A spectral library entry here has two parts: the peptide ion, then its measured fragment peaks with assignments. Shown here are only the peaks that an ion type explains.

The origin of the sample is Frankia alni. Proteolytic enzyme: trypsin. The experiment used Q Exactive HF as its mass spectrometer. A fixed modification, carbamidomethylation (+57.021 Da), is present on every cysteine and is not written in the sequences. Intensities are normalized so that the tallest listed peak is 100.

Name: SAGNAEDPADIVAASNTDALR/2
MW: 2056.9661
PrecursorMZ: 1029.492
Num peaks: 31
159.076 4 b2
175.119 11 y1
230.113 8 internal AAS
243.108 6 internal AGN
284.123 10 internal DPA
313.115 6 b4-NH3
316.113 3 internal AED
330.141 6 b4
359.242 13 y3
383.169 4 b5-H2O
384.150 14 b5-NH3
401.176 16 b5
512.213 4 b6-H2O
513.195 9 b6-NH3
530.220 6 b6
575.318 3 y5
628.223 9 b7-NH3
645.249 18 b7
689.357 8 y6
776.391 29 y7
847.426 28 y8
918.465 59 y9
1017.531 49 y10
1041.444 7 b11
1130.614 28 y11
1245.645 22 y12
1316.682 8 y13
1413.734 100 y14
1528.761 33 y15
1657.814 15 y16
1728.826 6 y17
Posterior probability: 0.99

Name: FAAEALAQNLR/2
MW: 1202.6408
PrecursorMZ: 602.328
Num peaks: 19
86.097 62 L/I immonium
120.081 100 F immonium
143.082 11 internal AA
173.092 11 internal AE-CO
175.119 27 y1
191.118 70 a2
201.087 34 internal AE
219.113 97 b2
272.124 33 internal AAE
290.150 32 b3
343.161 10 internal AAEA
402.244 13 y3
419.191 11 b4
530.306 28 y4
714.426 72 y6
785.463 89 y7
914.506 44 y8
985.543 67 y9
1056.573 14 y10
Posterior probability: 0.99